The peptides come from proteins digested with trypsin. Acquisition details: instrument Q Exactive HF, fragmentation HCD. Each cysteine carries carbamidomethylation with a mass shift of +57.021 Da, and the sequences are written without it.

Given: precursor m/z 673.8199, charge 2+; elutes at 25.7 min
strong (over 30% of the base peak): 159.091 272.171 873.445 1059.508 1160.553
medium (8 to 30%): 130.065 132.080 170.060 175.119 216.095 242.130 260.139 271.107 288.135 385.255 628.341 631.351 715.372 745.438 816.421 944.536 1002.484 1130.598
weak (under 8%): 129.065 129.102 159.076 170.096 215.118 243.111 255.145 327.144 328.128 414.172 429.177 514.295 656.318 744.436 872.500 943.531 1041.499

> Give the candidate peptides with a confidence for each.
1. WTGEGTSNEIPR (firm)

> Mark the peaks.
int(TG) 159.076, Imm-W 159.091, y1 175.119, y2-NH3 255.145, a2 260.139, y2 272.171, b2 288.135, b3-H2O 327.144, y3 385.255, y4 514.295, y5 628.341, y6 715.372, y7 816.421, y8 873.445, y9 1002.484, y10-H2O 1041.499, y10 1059.508, y11 1160.553

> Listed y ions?
y1, y2, y3, y4, y5, y6, y7, y8, y9, y10 and y11.

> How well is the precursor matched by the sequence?
m/z calculated: 673.8204. Resulting error: -0.7 ppm.

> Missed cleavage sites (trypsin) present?
No.

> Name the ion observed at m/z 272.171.
Assignment for m/z 272.171: y2, i.e. the last 2 residues (PR), charge 1+.